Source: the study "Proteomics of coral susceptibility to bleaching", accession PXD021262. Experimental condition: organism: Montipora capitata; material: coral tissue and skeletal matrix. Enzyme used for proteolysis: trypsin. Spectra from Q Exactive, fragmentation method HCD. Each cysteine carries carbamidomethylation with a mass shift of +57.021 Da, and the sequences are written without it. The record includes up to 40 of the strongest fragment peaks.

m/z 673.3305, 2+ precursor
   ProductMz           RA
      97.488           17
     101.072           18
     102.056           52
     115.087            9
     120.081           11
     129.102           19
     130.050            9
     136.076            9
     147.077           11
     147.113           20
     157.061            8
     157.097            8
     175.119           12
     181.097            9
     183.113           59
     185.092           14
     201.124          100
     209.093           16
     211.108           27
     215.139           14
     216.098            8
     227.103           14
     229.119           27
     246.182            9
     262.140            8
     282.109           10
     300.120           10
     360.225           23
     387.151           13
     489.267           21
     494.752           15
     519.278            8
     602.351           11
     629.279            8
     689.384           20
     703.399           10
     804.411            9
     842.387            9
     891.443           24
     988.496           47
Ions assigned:
| m/z | ion |
|---|---|
| 147.11 | y(1)+ |
| 246.18 | y(2)+ |
| 360.23 | y(3)+ |
| 489.27 | y(4)+ |
| 602.35 | y(5)+ |
| 689.38 | y(6)+ |
| 804.41 | y(7)+ |
| 891.44 | y(8)+ |
| 988.50 | y(9)+ |
| 494.75 | y(9)++ |
| 229.12 | b(2)+ |
| 129.10 | y(1)-H2O+ |
| 211.11 | b(2)-H2O+ |
| 102.06 | a(1)+ |
| 201.12 | a(2)+ |
| 157.10 | int. PS-CO |
| 185.09 | int. PS |
| 209.09 | int. EP-H2O |
| 227.10 | int. EP |
| 282.11 | int. PSD-H2O |
| 300.12 | int. PSD |
| 387.15 | int. PSDS |
| 629.28 | int. PSDSIE |
Assignment: EVEPSDSIENVK (confidence 99%)
PTMs: none | Chemical formula: C56H92N14O24 | Theoretical neutral mass: 1344.6409 Da | Mass error: +4.1 ppm | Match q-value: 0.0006